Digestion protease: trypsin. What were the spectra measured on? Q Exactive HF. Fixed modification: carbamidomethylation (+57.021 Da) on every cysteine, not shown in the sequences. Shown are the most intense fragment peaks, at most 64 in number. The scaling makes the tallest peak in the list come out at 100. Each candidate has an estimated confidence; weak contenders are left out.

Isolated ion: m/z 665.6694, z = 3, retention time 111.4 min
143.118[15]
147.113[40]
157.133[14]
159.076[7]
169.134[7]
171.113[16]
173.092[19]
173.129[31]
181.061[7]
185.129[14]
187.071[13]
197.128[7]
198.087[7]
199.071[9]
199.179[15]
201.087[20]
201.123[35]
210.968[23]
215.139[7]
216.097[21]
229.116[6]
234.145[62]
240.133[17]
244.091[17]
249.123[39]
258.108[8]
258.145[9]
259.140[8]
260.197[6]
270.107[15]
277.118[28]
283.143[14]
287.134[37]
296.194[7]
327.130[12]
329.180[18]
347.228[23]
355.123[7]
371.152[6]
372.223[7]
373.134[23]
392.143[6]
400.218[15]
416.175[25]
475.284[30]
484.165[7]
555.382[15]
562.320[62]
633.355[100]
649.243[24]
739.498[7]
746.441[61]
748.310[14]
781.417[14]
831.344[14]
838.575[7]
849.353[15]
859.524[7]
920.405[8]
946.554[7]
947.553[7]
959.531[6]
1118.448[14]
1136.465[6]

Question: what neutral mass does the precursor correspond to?
It comes to 1993.986 Da, via (m/z − 1.00728) × 3.

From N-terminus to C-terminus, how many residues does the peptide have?
20 residues.

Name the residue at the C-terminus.
K = lysine.

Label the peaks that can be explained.
y1 147.113
y2 234.145
y3 347.228
y5 475.284
y6 562.320
y7 633.355
y8 746.441
y9 859.524
y10 946.554
b2 277.118
b3 392.143
b6 649.243
b7 748.310
b8 849.353
b9 920.405
b11 1136.465
y4-NH3++ 201.123
b8-H2O 831.344
b11-H2O 1118.448
a2 249.123
int. LA-CO 157.133
int. AS 159.076
int. TA 173.092
int. LA 185.129
int. ASG-H2O 198.087
int. AE 201.087
int. ASG 216.097
int. EV 229.116
int. DGA 244.091
int. GAE 258.108
int. ASGA 287.134
int. LASG 329.180
int. EDGA 373.134
y10 isotope 947.553

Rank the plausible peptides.
FEDGAEVTAESLLASGAISK
Reliability: 99%

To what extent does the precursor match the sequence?
The calculated m/z equals 665.6687; accordingly, the error equals +1.0 ppm.

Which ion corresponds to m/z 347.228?
m/z 347.228 is y3: the last 3 residues (ISK), charge 1+.